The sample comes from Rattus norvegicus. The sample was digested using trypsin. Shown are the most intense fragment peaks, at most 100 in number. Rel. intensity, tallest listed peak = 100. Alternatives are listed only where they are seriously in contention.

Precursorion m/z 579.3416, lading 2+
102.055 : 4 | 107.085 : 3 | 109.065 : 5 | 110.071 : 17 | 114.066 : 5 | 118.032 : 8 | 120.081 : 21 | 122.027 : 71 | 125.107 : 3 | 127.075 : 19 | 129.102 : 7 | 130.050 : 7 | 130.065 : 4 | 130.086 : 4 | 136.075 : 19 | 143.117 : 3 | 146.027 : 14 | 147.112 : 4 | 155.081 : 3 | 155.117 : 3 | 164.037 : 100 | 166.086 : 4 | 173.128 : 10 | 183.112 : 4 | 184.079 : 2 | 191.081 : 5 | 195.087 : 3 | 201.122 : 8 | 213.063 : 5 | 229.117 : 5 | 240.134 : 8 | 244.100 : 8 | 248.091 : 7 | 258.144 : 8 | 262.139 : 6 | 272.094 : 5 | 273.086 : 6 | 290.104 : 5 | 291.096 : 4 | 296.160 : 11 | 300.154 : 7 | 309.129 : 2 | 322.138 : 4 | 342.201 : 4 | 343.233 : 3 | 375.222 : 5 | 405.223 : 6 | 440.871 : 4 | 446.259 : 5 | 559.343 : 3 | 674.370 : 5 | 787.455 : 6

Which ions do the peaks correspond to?
y1-H2O	129.102
y1-NH3	130.086
y1	147.112
a2	173.128
b2-H2O	183.112
b2	201.122
b3-H2O	240.134
b3	258.144
y2	262.139
y3	375.222
y4	446.259
y5	559.343
y6	674.370
y7	787.455

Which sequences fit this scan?
LSGLLDLALDK 99%

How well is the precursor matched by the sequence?
The calculated m/z equals 579.3424; accordingly, the error equals -1.5 ppm.